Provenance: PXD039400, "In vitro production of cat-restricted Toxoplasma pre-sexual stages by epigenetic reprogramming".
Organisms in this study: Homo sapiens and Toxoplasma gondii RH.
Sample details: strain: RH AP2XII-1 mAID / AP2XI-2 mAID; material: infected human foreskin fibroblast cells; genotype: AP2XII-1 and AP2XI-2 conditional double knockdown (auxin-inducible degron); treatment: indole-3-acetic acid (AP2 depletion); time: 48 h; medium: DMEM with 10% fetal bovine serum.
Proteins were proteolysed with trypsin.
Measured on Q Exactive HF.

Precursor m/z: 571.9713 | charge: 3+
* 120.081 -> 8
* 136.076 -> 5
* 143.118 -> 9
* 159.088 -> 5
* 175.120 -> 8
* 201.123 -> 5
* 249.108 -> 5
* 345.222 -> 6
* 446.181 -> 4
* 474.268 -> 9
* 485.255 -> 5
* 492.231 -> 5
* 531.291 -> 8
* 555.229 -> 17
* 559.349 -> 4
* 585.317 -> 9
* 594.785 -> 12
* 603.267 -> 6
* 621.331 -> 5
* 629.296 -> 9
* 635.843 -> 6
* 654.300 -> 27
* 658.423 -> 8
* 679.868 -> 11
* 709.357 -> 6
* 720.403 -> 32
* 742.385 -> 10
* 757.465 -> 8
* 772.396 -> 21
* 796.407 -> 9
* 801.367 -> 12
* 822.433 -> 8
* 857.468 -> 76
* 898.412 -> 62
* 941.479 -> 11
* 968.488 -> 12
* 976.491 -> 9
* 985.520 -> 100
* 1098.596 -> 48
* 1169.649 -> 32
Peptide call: AVGESTAIQHFVEGLR
Probability correct: 99%
Mods: none
Chemical formula: C75H120N22O24
Calculated monoisotopic mass: 1712.8846 Da
Precursor mass error: +4.4 ppm
Bond coverage: 10 of 15
From protein: Uncharacterized protein (BN1205_045230, V4ZLT7)
Observed mass: 1712.892 Da
Order not fixed by the main ion series: A1-V2, G3-S5, F11-V12, G14-L15
Assigned peaks: 120.08 = immonium F, 143.12 = a2, 175.12 = y1, 345.22 = y3, 474.27 = y4, 585.32 = y10^2, 635.84 = y11^2, 720.40 = y6, 772.40 = y14^2, 857.47 = y7, 968.49 = y8-17, 976.49 = b10-18, 985.52 = y8, 1098.60 = y9, 1169.65 = y10